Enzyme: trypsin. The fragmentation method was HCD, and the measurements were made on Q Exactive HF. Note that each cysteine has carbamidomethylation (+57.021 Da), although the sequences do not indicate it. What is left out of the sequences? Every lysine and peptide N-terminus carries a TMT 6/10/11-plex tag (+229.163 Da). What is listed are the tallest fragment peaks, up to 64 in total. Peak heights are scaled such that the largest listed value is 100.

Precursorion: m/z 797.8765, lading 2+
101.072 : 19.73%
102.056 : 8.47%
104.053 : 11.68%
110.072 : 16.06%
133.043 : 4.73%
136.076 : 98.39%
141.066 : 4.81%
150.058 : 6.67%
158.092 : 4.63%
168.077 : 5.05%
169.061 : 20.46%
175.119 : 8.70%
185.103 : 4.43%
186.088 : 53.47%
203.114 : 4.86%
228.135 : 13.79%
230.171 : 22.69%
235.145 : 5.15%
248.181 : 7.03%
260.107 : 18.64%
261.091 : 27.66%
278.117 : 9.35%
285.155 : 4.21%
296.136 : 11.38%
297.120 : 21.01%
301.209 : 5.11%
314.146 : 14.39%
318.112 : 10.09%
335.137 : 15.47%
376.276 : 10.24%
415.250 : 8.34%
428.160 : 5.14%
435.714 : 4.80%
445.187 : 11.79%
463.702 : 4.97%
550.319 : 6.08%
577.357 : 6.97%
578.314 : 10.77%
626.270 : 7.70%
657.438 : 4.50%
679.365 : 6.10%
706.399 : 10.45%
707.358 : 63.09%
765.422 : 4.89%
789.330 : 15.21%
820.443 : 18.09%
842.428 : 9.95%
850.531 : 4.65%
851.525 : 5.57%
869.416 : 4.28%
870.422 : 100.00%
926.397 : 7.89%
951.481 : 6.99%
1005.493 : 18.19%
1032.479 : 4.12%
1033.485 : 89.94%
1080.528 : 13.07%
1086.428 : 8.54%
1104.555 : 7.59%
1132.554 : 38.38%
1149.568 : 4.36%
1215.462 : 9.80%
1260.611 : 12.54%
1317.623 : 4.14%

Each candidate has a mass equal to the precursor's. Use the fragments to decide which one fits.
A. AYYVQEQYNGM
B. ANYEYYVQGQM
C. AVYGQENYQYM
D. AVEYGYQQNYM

Candidate B. Matching the b and y ions to the spectrum gives 2 for A, 12 for B, 2 for C and 2 for D.

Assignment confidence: 99%
Ion assignments: b5 870.422; Y immonium 136.076; b6 1033.485; b4 707.358; int QG 186.088; b7 1132.554; y2-17 261.091; cleaved tag 230.171; Q immonium 101.072; y2-18 260.107; a6 1005.493; y3 335.137; int QGQ 314.146; int VQ 228.135; b8 1260.611; y4-18 445.187; M immonium 104.053; b3 578.314; y3-17 318.112; a5 842.428; y2 278.117; E immonium 102.056; b2 415.250; a7 1104.555; y1 150.058; a4 679.365; a3 550.319; b1 301.209; int QG-28 158.092; int VQG 285.155; b9 1317.623